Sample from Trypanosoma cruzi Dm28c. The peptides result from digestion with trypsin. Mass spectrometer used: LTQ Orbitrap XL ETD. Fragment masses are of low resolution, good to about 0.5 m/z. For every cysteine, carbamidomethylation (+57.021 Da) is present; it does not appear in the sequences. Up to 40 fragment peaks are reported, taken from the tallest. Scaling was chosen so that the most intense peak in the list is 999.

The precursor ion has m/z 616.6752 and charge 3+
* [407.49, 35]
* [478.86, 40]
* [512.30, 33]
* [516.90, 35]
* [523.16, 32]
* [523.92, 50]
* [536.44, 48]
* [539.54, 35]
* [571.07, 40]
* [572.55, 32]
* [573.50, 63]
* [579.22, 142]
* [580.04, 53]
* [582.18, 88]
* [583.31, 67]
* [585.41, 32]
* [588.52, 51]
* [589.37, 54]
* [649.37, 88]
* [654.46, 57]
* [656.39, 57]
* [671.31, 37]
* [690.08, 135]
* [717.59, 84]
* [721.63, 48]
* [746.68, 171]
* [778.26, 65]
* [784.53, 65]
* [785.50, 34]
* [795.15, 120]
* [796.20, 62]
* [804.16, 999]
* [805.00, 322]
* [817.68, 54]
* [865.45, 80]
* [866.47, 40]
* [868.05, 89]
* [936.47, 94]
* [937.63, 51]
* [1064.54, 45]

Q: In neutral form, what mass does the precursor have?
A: 1847.004 Da, the result of (m/z minus 1.00728) times 3.

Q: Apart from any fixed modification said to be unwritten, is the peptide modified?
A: No modification to report.

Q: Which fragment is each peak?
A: y5 at 649.37 | y7 +SE at 865.45 | y8 +A at 936.47 | y9 +Q at 1064.54 | y11^2+ +DK at 654.46 | y12^2+ +A at 690.08 | y13^2+ +L at 746.68 | y14^2+ +D at 804.16 | y15^2+ +K at 868.05 | y15^3+ at 579.22 | b6 at 656.39 | b7 +K at 784.53 | y14-H2O^2+ at 795.15 | b7 M+1 at 785.50 | y7 M+1 at 866.47 | y8 M+1 at 937.63

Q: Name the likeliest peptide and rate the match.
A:
1. LKDLADKQASELELFK (confidence 0.99)

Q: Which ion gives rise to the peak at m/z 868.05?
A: Ion y15^2+ is the peak at m/z 868.05: the last 15 residues (KDLADKQASELELFK), charge 2+.

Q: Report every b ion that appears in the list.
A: b6 and b7.

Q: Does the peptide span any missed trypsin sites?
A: Number missed: 2, directly after K2 and K7.

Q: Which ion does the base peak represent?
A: m/z 804.16 represents y14^2+, namely the last 14 residues (DLADKQASELELFK), charge 2+.